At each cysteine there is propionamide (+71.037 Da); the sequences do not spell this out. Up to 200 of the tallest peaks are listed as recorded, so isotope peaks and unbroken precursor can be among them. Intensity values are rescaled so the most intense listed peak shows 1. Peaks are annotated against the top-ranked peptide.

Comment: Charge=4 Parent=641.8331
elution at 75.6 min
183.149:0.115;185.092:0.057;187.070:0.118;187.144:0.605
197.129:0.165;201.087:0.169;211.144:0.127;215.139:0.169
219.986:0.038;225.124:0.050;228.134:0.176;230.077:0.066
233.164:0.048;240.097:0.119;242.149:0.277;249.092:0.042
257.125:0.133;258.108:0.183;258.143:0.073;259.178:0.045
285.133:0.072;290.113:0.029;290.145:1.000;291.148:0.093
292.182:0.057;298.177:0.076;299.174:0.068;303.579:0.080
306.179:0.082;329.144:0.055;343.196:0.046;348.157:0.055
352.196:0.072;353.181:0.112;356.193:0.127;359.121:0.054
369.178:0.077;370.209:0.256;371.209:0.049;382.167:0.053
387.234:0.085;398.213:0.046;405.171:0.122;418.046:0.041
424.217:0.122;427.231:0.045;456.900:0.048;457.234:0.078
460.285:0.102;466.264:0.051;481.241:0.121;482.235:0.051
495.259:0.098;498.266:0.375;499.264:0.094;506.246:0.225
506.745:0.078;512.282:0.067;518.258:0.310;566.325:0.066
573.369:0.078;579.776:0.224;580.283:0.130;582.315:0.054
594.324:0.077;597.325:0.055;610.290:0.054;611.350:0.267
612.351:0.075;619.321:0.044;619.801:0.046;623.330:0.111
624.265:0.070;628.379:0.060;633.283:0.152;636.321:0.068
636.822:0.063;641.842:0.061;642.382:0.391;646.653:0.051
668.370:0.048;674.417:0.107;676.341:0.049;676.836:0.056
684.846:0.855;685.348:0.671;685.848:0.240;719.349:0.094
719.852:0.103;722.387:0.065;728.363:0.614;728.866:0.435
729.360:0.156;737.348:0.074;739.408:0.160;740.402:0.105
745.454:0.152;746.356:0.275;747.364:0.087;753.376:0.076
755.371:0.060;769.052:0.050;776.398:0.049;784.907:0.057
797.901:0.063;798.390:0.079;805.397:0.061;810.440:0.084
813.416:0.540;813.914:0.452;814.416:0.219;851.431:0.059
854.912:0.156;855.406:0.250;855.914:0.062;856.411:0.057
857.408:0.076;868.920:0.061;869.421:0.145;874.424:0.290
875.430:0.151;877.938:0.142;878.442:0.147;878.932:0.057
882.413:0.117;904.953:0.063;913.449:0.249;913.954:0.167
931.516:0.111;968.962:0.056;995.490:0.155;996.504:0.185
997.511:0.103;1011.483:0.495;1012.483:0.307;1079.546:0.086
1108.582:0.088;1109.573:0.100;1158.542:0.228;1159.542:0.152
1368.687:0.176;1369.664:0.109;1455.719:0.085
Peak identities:
* 290.145 = y2
* 684.846 = y11²⁺
* 685.348 = y11²⁺+i
* 728.363 = y12²⁺
* 813.416 = y14²⁺
* 1011.483 = y8
* 813.914 = y14²⁺+i
* 728.866 = y12²⁺+i
* 498.266 = b5
* 518.258 = y4
* 1012.483 = y8+i
* 874.424 = y7
* 242.149 = b3
* 611.350 = b6
* 370.209 = b4
* 913.449 = y16²⁺
* 685.848 = y11²⁺+2i
* 1158.542 = y9
* 506.246 = y8²⁺
* 579.776 = y9²⁺
* 814.416 = y14²⁺+2i
* 996.504 = b10
* 258.108 = int. AEG
* 1368.687 = y11
* 228.134 = int. VQ
* 201.087 = int. AE
* 913.954 = y16²⁺+i
* 739.408 = b7
* 633.283 = y5
* 1159.542 = y9+i
* 875.430 = y7+i
* 878.442 = y15²⁺+i
* 869.421 = y15-NH3²⁺
* 877.938 = y15²⁺
* 257.125 = int. QQ
* 580.283 = y9²⁺+i
* 211.144 = int. PL
* 356.193 = int. VQQ
* 405.171 = y3
* 481.241 = b5-NH3
* 240.097 = int. AEG-H2O
* 187.070 = int. EG
* 183.149 = int. PL-CO
* 353.181 = b4-NH3
* 623.330 = int. PLFHQ
* 719.852 = y12-NH3²⁺
* 997.511 = b10+i
* 291.148 = y2+i
* 1455.719 = y12
* 810.440 = b8
* 506.745 = y8²⁺+i
* 457.234 = y11³⁺+i
* 594.324 = b6-NH3
* 298.177 = int. LSP
* 612.351 = b6+i
* 258.143 = int. GLS
* 352.196 = b4-H2O
* 285.133 = int. FH
* 636.321 = y10²⁺
* 722.387 = b7-NH3
* 636.822 = y10²⁺+i
* 784.907 = y13²⁺
* 185.092 = int. SP
* 968.962 = y17-NH3²⁺
* 329.144 = int. QAE
* 776.398 = y13-NH3²⁺
* 676.341 = y11-NH3²⁺
* 371.209 = b4+i
* 456.900 = y11³⁺
* 427.231 = int. AVQQ
Proposed sequence: AAVQQLQAEGLSPLFHQLDIDDR
Confidence in the match: secure, 99%
Other possibilities: none in contention
Monoisotopic mass: 2563.3031 Da
Share of listed intensity explained: 67%
Backbone bonds with an ion: 18 of 22
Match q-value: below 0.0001
Neutral mass: 2563.303 Da
Order not shown by the fragments: A1-V3, Q17-L18, D22-R23

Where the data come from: This one is from Bos taurus. Sample conditions: strain: German Holstein; material: kidney cortex and medulla; medium: total mixed ration, 15% crude protein. The enzyme used for digestion was trypsin. The experiment used Q Exactive HF as its mass spectrometer.